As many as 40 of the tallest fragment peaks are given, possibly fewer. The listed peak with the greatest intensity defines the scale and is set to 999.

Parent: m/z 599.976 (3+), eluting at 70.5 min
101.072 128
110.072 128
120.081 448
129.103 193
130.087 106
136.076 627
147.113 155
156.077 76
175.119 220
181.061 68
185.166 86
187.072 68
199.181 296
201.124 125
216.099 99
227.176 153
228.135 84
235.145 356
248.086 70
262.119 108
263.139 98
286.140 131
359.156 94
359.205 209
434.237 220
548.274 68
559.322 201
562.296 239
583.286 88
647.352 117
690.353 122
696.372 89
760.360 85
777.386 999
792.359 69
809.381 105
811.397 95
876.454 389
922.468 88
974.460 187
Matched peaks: 175.119 [y1 +R]; 434.237 [y4 +STA]; 562.296 [y5 +Q]; 690.353 [y6 +Q]; 777.386 [y7 +S]; 876.454 [y8 +V]; 263.139 [b2 +YV]; 548.274 [b5 +GEV]; 809.381 [b7 +FN]; 922.468 [b8 +I]; 760.360 [y7-17]; 792.359 [b7-17]; 235.145 [a2]; 187.072 [internal GE]; 216.099 [internal SQ]; 228.135 [internal NI]; 262.119 [internal FN]; 286.140 [internal VGE]; 101.072 [immonium Q]; 120.081 [immonium F]; 136.076 [immonium Y]
Best hit: YVGEVFNIVSQQSTAR, confident, 99%
Mods: none
Molecular formula: C79H124N22O26
Calculated monoisotopic mass: 1796.9057 Da
Share of listed intensity explained: 65%
Organism: Homo sapiens

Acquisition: Sample origin: Homo sapiens. Sample details: material: kidney tissue; method: LC-MS/MS, Q Exactive HF. Enzymatic digestion was performed using trypsin. The data were collected using HCD fragmentation.